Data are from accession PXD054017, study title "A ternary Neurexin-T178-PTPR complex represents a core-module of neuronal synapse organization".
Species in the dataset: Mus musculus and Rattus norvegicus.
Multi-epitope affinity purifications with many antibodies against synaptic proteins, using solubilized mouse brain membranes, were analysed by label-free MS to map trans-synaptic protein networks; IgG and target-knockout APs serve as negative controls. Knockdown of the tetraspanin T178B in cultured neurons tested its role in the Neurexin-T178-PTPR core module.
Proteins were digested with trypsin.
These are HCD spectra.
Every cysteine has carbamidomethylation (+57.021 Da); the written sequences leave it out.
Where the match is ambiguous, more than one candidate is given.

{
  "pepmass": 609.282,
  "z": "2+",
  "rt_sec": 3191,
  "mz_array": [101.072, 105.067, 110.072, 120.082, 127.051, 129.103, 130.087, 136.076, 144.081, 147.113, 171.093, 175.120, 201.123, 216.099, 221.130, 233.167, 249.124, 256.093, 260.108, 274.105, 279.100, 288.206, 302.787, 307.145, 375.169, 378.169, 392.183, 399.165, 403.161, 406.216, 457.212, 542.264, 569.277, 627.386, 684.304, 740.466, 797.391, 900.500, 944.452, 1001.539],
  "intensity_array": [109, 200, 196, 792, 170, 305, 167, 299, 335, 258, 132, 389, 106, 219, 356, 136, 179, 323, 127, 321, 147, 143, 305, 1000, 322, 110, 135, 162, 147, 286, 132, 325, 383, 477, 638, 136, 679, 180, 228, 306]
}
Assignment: GDTFIDYVCK - 99%
Formula: C54H80N12O18S | Calculated mass: 1216.5434 Da | Explained intensity: 61% | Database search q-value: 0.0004 | Protein: EGF-like repeat and discoidin I-like domain-containing protein 3 (Edil3, A6I4M7) | Location: 96-105 | Organism: Rattus norvegicus | Precursor neutral mass: 1216.549 Da
Peak labels: F immonium (120.082), y1-H2O (129.103), y1-NH3 (130.087), Y immonium (136.076), y1 (147.113), internal-TF-CO (221.130), internal-TF (249.124), b3-H2O (256.093), internal-VC (260.108), b3 (274.105), internal-DY (279.100), y2 (307.145), internal-DYV (378.169), internal-IDY (392.183), b4-H2O (403.161), y3 (406.216), y4 (569.277), y5 (684.304), y6 (797.391), y7 (944.452)